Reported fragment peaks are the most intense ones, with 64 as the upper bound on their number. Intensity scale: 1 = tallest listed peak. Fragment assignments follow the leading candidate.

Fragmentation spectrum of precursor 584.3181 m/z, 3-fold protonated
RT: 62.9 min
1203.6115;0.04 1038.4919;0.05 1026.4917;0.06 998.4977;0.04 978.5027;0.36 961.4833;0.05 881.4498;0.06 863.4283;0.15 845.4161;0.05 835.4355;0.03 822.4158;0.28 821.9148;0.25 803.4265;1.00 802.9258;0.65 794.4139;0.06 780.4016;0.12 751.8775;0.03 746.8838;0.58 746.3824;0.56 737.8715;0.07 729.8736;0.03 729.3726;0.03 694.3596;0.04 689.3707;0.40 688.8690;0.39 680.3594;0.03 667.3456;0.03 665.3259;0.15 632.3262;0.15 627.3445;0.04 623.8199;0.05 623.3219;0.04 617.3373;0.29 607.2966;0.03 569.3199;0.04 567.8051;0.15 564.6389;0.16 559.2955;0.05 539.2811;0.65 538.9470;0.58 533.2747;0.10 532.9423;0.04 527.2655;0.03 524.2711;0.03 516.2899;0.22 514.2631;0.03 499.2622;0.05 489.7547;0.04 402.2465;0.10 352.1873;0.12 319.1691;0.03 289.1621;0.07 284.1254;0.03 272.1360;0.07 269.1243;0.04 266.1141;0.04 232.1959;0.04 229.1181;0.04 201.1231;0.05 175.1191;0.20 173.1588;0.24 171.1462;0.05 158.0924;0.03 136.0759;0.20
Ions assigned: y1 at 175.1191, y2 at 289.1621, y3 at 402.2465, y4 at 516.2899, y6 at 780.4016, y7 at 881.4498, y8 at 978.5027, y8++ at 489.7547, y10++ at 632.3262, y11++ at 688.8690, y12++ at 746.3824, y13++ at 802.9258, b9++ at 567.8051, y1-NH3 at 158.0924, y2-NH3 at 272.1360, y4-NH3 at 499.2622, y8-NH3 at 961.4833, y10-H2O++ at 623.3219, y10-NH3++ at 623.8199, y11-NH3++ at 680.3594, y12-NH3++ at 737.8715, y13-NH3++ at 794.4139, b9-NH3++ at 559.2955, a2 at 232.1959, internal LD-CO at 201.1231, internal LD at 229.1181, internal DIER at 514.2631, immonium Y at 136.0759, y11++ iso1 at 689.3707, y12++ iso1 at 746.8838, y13++ iso1 at 803.4265
Leading candidate: [+32.0564]-NLDIERPTYTNLNR [probable]
Modifications: a deuterated dimethyl label on the N-terminus
Formula: C75H119[2H]4N23O25
Intensity explained: 61%
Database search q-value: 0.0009
Measured neutral mass: 1749.932 Da

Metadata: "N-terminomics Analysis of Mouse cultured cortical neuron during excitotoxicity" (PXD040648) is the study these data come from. Sample from Mus musculus. The study asks which neuronal proteins are proteolytically processed during glutamate-induced excitotoxicity, using N-terminomics (TAILS) on cultured mouse cortical neurons. Untreated neurons and neurons treated with 100 µM glutamate, with or without 20 µM calpeptin, for 30 or 240 min were differentially dimethyl-labelled and combined 1:1, in three biological replicates. These runs appear to be fractions of a calpeptin plus glutamate, 240 min, replicate 3 mix. The sample: strain: C57BL/6; material: primary cortical neurons (embryonic, 7 days in vitro); medium: neurobasal medium with B27; extract: N-terminal peptide enrichment (TAILS); fraction: fraction 2. The proteins had been digested by trypsin. The instrument in this experiment was LTQ Orbitrap; ions were fragmented by HCD.